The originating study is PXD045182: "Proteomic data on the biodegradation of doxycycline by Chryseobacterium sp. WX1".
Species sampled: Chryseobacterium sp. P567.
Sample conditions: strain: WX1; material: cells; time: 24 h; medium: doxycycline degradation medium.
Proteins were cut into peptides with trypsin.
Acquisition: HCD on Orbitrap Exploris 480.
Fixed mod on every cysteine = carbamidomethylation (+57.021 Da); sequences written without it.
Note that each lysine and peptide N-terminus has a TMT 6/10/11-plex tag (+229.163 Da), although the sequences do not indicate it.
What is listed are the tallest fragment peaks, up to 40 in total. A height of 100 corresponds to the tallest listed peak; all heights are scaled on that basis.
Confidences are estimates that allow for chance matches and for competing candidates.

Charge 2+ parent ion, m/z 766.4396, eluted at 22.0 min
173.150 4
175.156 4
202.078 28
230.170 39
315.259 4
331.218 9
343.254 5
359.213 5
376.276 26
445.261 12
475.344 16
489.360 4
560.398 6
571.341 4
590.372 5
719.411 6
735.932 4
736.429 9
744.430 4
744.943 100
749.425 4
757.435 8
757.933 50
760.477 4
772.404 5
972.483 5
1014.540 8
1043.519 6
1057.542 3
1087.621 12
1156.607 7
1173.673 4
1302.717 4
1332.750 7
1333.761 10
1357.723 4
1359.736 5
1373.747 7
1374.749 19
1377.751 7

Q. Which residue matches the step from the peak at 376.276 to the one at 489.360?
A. Gap 113.084: leucine or isoleucine (L/I), residue mass 113.084.

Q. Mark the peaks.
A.
  376.276 y1 +K
  489.360 y2 +I
  560.398 y3 +A
  760.477 y5 +AE
  1087.621 y8 +PTE
  331.218 b1 +T
  445.261 b2 +N
  772.404 b5 +PTE
  972.483 b7 +AE
  1043.519 b8 +A
  1156.607 b9 +I
  757.435 parent-18^2
  757.933 parent-17^2
  230.170 cleaved tag

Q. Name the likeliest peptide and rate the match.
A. TNPTEAEAIK
Confidence: firm

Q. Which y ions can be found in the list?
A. y1, y2, y3, y5 and y8.

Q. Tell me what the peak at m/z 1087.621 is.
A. The peak at m/z 1087.621 is assigned to y8, which represents the last 8 residues (PTEAEAIK), charge 1+.

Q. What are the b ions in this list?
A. b1, b2, b5, b7, b8 and b9.

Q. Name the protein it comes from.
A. UDP-glucose 6-dehydrogenase (EU348_16745, A0A411DQY8, Chryseobacterium indologenes), residues 188 to 197.